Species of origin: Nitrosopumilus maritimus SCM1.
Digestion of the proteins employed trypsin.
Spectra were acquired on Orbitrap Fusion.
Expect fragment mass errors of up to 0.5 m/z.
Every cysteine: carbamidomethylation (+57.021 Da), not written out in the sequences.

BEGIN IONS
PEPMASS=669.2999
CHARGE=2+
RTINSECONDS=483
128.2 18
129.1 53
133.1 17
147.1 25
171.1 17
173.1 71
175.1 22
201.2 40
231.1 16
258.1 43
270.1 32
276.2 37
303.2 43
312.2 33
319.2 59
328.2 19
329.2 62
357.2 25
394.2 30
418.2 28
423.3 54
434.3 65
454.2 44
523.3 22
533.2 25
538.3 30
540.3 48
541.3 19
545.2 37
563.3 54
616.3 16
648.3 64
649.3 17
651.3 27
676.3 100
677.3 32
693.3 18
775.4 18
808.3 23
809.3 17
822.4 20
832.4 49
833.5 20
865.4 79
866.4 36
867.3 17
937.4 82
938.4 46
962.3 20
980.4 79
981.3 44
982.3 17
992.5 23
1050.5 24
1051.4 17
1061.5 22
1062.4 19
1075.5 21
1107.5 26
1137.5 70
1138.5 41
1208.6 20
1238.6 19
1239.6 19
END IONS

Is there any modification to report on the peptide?
No, none.

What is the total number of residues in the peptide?
Residues: 12.

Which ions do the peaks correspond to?
129.1  y1-H2O
147.1  y1
173.1  a2
201.2  b2
270.1  b3-H2O
276.2  y2
693.3  y6
822.4  y7
937.4  y8
938.4  y8 13C
1050.5  y9
1051.4  y9 13C
1137.5  y10
1138.5  y10 13C
1238.6  y11

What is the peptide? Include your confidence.
VTSIDENGDMEK [firm, 99%]

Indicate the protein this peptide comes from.
Uncharacterized protein (Nmar_1174, A9A5R5), residues 129 to 140.

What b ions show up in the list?
b2.